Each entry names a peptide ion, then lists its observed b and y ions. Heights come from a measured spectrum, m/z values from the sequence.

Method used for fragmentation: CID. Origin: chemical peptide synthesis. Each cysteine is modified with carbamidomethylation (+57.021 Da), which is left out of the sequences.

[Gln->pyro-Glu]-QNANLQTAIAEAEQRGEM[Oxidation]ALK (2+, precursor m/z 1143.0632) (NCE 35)
1954.89 / 0.04 (b18)
1874.96 / 0.01 (y17)
1807.86 / 0.20 (b17)
1761.88 / 0.05 (y16)
1678.81 / 0.04 (b16)
1633.82 / 0.19 (y15)
1621.79 / 0.14 (b15)
1532.77 / 0.13 (y14)
1461.74 / 0.27 (y13)
1348.65 / 0.69 (y12)
1337.63 / 0.02 (b13)
1277.62 / 0.25 (y11)
1208.59 / 0.04 (b12)
1148.57 / 0.18 (y10)
1087.55 / 0.03 (y20^2)
1077.54 / 0.21 (y9)
1070.01 / 0.07 (b20^2)
1030.53 / 0.10 (y19^2)
1013.47 / 0.15 (b19^2)
1008.51 / 0.12 (b10)
995.01 / 0.08 (y18^2)
977.95 / 0.02 (b18^2)
948.49 / 0.36 (y8)
937.47 / 0.44 (b9)
904.43 / 0.04 (b17^2)
881.44 / 0.13 (y16^2)
839.91 / 0.03 (b16^2)
824.39 / 0.17 (b8)
820.43 / 0.15 (y7)
817.41 / 0.14 (y15^2)
811.40 / 0.03 (b15^2)
766.89 / 0.05 (y14^2)
753.35 / 0.33 (b7)
731.37 / 0.03 (y13^2)
674.83 / 0.04 (y12^2)
664.33 / 0.08 (y6)
652.30 / 0.21 (b6)
607.31 / 0.02 (y5)
574.79 / 0.02 (y10^2)
524.25 / 1.00 (b5)
478.27 / 0.13 (y4)
411.16 / 0.26 (b4)
331.23 / 0.02 (y3)

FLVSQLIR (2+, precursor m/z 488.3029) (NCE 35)
828.53 / 0.02 (y7)
801.49 / 0.07 (b7)
715.45 / 1.00 (y6)
688.40 / 0.09 (b6)
616.38 / 0.40 (y5)
575.32 / 0.03 (b5)
529.35 / 0.06 (y4)
447.26 / 0.03 (b4)
414.77 / 0.01 (y7^2)
401.29 / 0.07 (y3)
360.23 / 0.16 (b3)
358.23 / 0.05 (y6^2)
288.20 / 0.13 (y2)
261.16 / 0.48 (b2)
175.12 / 0.07 (y1)

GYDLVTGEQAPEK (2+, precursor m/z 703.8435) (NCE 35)
1260.57 / 0.06 (b12)
1186.59 / 0.02 (y11)
1131.53 / 0.02 (b11)
1071.57 / 0.04 (y10)
1034.48 / 0.49 (b10)
963.44 / 0.24 (b9)
958.48 / 0.25 (y9)
859.42 / 1.00 (y8)
835.38 / 0.08 (b8)
758.37 / 0.48 (y7)
675.33 / 0.01 (y12^2)
649.32 / 0.26 (b6)
593.80 / 0.06 (y11^2)
572.30 / 0.11 (y5)
548.27 / 0.42 (b5)
536.29 / 0.02 (y10^2)
449.20 / 0.11 (b4)
444.25 / 0.28 (y4)
373.21 / 0.41 (y3)
336.12 / 0.10 (b3)
221.09 / 0.02 (b2)

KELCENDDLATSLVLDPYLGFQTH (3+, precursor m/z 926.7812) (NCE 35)
1489.68 / 0.02 (b13)
1376.60 / 0.02 (b12)
1325.62 / 0.07 (y23^2)
1312.13 / 0.32 (b23^2)
1289.65 / 0.15 (y11)
1261.61 / 0.11 (b22^2)
1261.10 / 0.04 (y22^2)
1204.56 / 0.04 (y21^2)
1197.58 / 0.29 (b21^2)
1190.58 / 0.34 (y10)
1188.52 / 0.10 (b10)
1124.54 / 0.02 (y20^2)
1124.05 / 0.18 (b20^2)
1117.48 / 0.07 (b9)
1095.54 / 0.29 (b19^2)
1077.50 / 0.52 (y9)
1060.02 / 0.07 (y19^2)
1038.99 / 0.17 (b18^2)
1004.40 / 0.03 (b8)
1003.00 / 0.08 (y18^2)
962.47 / 0.57 (y8)
957.46 / 0.12 (b17^2)
945.49 / 0.03 (y17^2)
908.94 / 1.00 (b16^2)
889.37 / 0.19 (b7)
887.97 / 0.10 (y16^2)
865.42 / 0.13 (y7)
851.42 / 0.62 (b15^2)
831.43 / 0.11 (y15^2)
795.91 / 0.13 (y14^2)
794.88 / 0.41 (b14^2)
774.35 / 0.12 (b6)
745.39 / 0.13 (y13^2)
702.36 / 0.15 (y6)
688.80 / 0.06 (b12^2)
660.30 / 0.03 (b5)
645.33 / 0.08 (y11^2)
594.76 / 0.04 (b10^2)
589.27 / 0.19 (y5)
559.25 / 0.03 (b9^2)
539.25 / 0.02 (y9^2)
532.25 / 0.06 (y4)
531.26 / 0.04 (b4)
502.70 / 0.02 (b8^2)
481.74 / 0.05 (y8^2)
445.19 / 0.01 (b7^2)
387.68 / 0.01 (b6^2)
385.18 / 0.06 (y3)
371.23 / 0.05 (b3)
330.65 / 0.02 (b5^2)

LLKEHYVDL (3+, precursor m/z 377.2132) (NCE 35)
509.26 / 0.02 (y4)
499.77 / 1.00 (b8^2)
452.23 / 0.01 (y7^2)
442.26 / 0.03 (b7^2)
132.10 / 0.03 (y1)

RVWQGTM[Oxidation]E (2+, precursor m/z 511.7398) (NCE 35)
875.42 / 0.57 (b7)
866.37 / 0.10 (y7)
767.30 / 0.19 (y6)
728.38 / 0.76 (b6)
627.34 / 0.17 (b5)
581.22 / 0.60 (y5)
570.31 / 1.00 (b4)
453.16 / 0.67 (y4)
442.26 / 0.76 (b3)
438.21 / 0.26 (b7^2)
396.14 / 0.14 (y3)
364.70 / 0.02 (b6^2)
295.10 / 0.62 (y2)
256.18 / 0.17 (b2)
148.06 / 0.05 (y1)

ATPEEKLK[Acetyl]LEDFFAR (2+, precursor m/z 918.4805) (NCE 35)
1663.87 / 0.01 (y13)
1661.84 / 0.02 (b14)
1590.81 / 0.01 (b13)
1443.74 / 0.01 (b12)
1437.77 / 0.03 (y11)
1308.73 / 0.07 (y10)
1296.67 / 0.08 (b11)
1181.64 / 0.15 (b10)
1180.64 / 0.16 (y9)
1067.55 / 0.19 (y8)
1052.60 / 0.06 (b9)
939.51 / 0.07 (b8)
897.45 / 0.20 (y7)
882.96 / 0.02 (y14^2)
832.44 / 1.00 (y13^2)
784.36 / 0.15 (y6)
769.41 / 0.08 (b7)
722.37 / 0.03 (b12^2)
719.39 / 0.10 (y11^2)
656.33 / 0.05 (b6)
655.32 / 0.13 (y5)
654.87 / 0.03 (y10^2)
540.29 / 0.19 (y4)
528.23 / 0.02 (b5)
393.22 / 0.03 (y3)

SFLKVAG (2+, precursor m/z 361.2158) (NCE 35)
646.39 / 0.04 (b6)
575.36 / 0.02 (b5)
487.32 / 1.00 (y5)
374.24 / 0.10 (y4)
348.19 / 0.04 (b3)
323.70 / 0.05 (b6^2)
317.70 / 0.02 (y6^2)
235.11 / 0.42 (b2)
147.08 / 0.01 (y2)

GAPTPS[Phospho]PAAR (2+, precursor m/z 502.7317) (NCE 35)
876.40 / 0.01 (y8)
779.34 / 0.01 (y7)
678.30 / 0.16 (y6)
474.22 / 0.06 (y9^2)
438.70 / 1.00 (y8^2)
414.25 / 0.02 (y4)
390.18 / 0.03 (y7^2)
339.65 / 0.02 (y6^2)
327.17 / 0.06 (b4)
175.12 / 0.02 (y1)

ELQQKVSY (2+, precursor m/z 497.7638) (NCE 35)
865.48 / 0.01 (y7)
813.45 / 0.37 (b7)
752.39 / 0.41 (y6)
726.41 / 0.44 (b6)
627.35 / 0.05 (b5)
624.34 / 0.33 (y5)
433.24 / 0.02 (y7^2)
407.23 / 0.33 (b7^2)
376.70 / 0.21 (y6^2)
371.19 / 0.08 (b3)
368.18 / 0.17 (y3)
363.71 / 0.05 (b6^2)
269.11 / 1.00 (y2)
243.13 / 0.11 (b2)
182.08 / 0.60 (y1)

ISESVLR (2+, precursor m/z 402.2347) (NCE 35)
690.38 / 0.50 (y6)
629.35 / 0.02 (b6)
603.35 / 1.00 (y5)
516.27 / 0.03 (b5)
474.30 / 0.31 (y4)
417.20 / 0.03 (b4)
387.27 / 0.07 (y3)
345.69 / 0.02 (y6^2)
330.17 / 0.03 (b3)
302.18 / 0.03 (y5^2)
288.20 / 0.14 (y2)
201.12 / 0.34 (b2)
175.12 / 0.10 (y1)

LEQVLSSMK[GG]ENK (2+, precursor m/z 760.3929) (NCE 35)
1373.67 / 0.06 (b11)
1277.65 / 0.05 (y10)
1259.63 / 0.10 (b10)
1149.59 / 0.18 (y9)
1130.59 / 0.12 (b9)
1050.52 / 0.58 (y8)
937.44 / 1.00 (y7)
888.45 / 0.06 (b8)
850.41 / 0.39 (y6)
703.85 / 0.26 (y11^2)
687.34 / 0.04 (b11^2)
670.38 / 0.14 (b6)
639.33 / 0.23 (y10^2)
632.34 / 0.21 (y4)
630.32 / 0.41 (b10^2)
583.34 / 0.28 (b5)
575.30 / 0.02 (y9^2)
565.80 / 0.04 (b9^2)
525.77 / 0.02 (y8^2)
470.26 / 0.26 (b4)
469.22 / 0.02 (y7^2)
425.71 / 0.02 (y6^2)
390.20 / 0.09 (y3)
371.19 / 0.25 (b3)
261.16 / 0.05 (y2)
243.13 / 0.06 (b2)

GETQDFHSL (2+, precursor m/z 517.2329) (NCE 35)
902.36 / 0.06 (b8)
847.39 / 0.30 (y7)
815.33 / 0.12 (b7)
746.35 / 0.17 (y6)
678.27 / 0.11 (b6)
618.29 / 0.33 (y5)
531.20 / 0.09 (b5)
503.26 / 0.27 (y4)
488.72 / 0.25 (y8^2)
451.69 / 0.14 (b8^2)
424.20 / 1.00 (y7^2)
416.18 / 0.13 (b4)
408.17 / 0.04 (b7^2)
373.68 / 0.01 (y6^2)
356.19 / 0.23 (y3)
309.65 / 0.01 (y5^2)
288.12 / 0.11 (b3)
219.13 / 0.16 (y2)
187.07 / 0.16 (b2)